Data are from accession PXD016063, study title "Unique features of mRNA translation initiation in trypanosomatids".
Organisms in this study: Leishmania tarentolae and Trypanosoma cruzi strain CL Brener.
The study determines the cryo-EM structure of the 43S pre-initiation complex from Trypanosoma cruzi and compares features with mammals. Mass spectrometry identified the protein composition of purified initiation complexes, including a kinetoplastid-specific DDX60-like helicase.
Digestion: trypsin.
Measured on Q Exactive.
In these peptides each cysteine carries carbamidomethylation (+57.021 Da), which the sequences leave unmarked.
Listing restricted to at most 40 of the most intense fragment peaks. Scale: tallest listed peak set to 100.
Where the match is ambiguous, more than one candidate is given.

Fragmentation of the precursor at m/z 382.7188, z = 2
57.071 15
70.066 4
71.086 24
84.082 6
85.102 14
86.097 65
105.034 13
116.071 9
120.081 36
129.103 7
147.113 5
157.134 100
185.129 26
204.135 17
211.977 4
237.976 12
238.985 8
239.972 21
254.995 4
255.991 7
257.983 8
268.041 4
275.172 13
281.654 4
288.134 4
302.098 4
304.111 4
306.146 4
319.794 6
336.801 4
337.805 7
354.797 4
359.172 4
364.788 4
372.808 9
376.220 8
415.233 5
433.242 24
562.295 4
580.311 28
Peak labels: 147.113 is y1+, 204.135 is y2+, 275.172 is y3+, 376.220 is y4+, 433.242 is y5+, 580.311 is y6+, 185.129 is b2+, 129.103 is y1-H2O+, 415.233 is y5-H2O+, 562.295 is y6-H2O+, 281.654 is y6-H2O++, 157.134 is a2+, 288.134 is int FGT-H2O, 306.146 is int FGT, 84.082 is Imm-K-NH3, 86.097 is Imm-L/I, 120.081 is Imm-F
Leading candidate: ALFGTAGK (0.99)
Chemical formula: C35H57N9O10
Neutral mass: 763.423 Da
Order taken from the database: A1-L2